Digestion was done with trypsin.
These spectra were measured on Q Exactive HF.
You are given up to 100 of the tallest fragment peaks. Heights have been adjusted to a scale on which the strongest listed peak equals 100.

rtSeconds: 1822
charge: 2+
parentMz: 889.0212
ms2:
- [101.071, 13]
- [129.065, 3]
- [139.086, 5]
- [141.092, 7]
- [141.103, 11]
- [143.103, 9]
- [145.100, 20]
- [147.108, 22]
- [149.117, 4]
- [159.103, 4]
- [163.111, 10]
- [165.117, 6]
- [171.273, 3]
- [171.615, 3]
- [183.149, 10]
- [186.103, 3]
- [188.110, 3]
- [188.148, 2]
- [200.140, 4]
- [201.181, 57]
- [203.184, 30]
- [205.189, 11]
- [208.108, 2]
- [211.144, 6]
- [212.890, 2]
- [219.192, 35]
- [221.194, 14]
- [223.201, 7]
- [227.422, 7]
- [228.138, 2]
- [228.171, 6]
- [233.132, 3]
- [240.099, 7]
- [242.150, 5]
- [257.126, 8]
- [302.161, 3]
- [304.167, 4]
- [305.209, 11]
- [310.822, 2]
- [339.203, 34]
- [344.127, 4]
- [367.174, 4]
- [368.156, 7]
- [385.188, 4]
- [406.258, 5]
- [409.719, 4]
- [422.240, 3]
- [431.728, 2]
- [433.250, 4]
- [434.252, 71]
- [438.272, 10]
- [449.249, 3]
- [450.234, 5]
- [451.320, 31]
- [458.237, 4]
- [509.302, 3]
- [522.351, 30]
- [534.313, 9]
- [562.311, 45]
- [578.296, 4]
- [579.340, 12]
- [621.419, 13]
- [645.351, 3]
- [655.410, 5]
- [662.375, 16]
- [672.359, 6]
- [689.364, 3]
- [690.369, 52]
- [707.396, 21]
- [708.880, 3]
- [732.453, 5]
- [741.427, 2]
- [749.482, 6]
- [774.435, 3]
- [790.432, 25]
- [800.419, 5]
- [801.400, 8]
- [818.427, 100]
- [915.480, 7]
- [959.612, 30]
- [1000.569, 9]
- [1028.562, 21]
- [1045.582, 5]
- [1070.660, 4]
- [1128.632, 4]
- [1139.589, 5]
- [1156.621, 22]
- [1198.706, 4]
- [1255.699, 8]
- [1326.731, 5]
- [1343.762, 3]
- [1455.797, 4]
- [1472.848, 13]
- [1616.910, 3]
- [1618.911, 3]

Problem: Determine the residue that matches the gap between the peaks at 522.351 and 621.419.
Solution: Gap 99.068: valine (V), residue mass 99.068.

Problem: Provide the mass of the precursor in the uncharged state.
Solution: From (m/z − 1.00728) × 2 we get 1776.028 Da.

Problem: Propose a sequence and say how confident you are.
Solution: (itraq8)-EQQQPLQVAK(itraq8)
Est. probability: 99%

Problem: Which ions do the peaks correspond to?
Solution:
- 101.071: imm(Q)
- 183.149: internal-PL-CO
- 211.144: internal-PL
- 242.150: internal-LQ
- 257.126: internal-QQ
- 305.209: cleaved tag
- 339.203: internal-QPL
- 406.258: a1
- 434.252: b1
- 438.272: internal-PLQV
- 451.320: y1
- 509.302: internal-PLQVA
- 522.351: y2
- 534.313: a2
- 562.311: b2
- 621.419: y3
- 662.375: a3
- 672.359: b3-H2O
- 690.369: b3
- 732.453: y4-NH3
- 749.482: y4
- 790.432: a4
- 800.419: b4-H2O
- 801.400: b4-NH3
- 818.427: b4
- 915.480: b5
- 959.612: y6
- 1000.569: a6
- 1028.562: b6
- 1070.660: y7-NH3
- 1128.632: a7
- 1139.589: b7-NH3
- 1156.621: b7
- 1198.706: y8-NH3
- 1255.699: b8
- 1326.731: b9

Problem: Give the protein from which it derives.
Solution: Synaptopodin-2 (SYNPO2, A0A452FLZ7), residues 26 to 35 (not unique: other genes encoding it, 1).

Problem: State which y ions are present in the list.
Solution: y1, y2, y3, y4 and y6.

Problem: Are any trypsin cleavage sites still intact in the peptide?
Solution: Missed cleavages: none.

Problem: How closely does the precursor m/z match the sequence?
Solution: That is an error of -4.3 ppm, since the calculated m/z is 889.0250.